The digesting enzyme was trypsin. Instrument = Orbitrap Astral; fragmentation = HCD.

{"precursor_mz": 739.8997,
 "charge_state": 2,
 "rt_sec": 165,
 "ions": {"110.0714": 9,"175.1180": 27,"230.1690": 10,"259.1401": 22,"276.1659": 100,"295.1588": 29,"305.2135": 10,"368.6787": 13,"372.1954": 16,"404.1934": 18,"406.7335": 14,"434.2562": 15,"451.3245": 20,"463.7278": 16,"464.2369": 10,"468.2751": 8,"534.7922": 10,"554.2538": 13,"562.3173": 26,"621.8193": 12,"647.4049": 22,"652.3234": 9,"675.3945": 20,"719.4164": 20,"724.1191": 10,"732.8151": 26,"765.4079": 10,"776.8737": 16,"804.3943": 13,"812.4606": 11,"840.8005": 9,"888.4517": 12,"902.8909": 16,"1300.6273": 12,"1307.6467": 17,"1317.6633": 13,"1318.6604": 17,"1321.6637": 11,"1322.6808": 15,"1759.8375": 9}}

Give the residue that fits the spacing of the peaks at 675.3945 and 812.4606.
The step is 137.0661; histidine (H) has residue mass 137.0589 and matches it.

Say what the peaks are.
[(175.1180, "y1 +R"), (276.1659, "y2 +T"), (554.2538, "y4 +YD"), (804.3943, "y6 +HL"), (434.2562, "b1 +(+304.21)-E"), (562.3173, "b2 +Q"), (675.3945, "b3 +L"), (812.4606, "b4 +H"), (406.7335, "b4^2"), (259.1401, "y2-NH3"), (647.4049, "a3"), (110.0714, "H immonium"), (305.2135, "tag ion")]

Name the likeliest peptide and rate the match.
(+304.21)-EQLHLYDTR [0.99]

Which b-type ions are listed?
b1, b2, b3 and b4.

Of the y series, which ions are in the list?
y1, y2, y4 and y6.